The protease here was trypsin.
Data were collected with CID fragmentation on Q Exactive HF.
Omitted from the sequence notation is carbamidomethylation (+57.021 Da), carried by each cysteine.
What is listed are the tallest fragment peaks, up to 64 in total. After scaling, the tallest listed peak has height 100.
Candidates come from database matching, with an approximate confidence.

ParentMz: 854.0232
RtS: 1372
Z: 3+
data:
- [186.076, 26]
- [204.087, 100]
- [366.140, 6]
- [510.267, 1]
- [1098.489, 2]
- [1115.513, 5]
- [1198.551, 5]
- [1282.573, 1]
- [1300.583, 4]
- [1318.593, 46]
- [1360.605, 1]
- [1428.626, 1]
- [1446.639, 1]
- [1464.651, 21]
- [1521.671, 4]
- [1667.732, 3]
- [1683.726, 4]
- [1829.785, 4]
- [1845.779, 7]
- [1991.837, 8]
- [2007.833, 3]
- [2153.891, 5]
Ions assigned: no ion series assigned
Ranked matches: no reliable match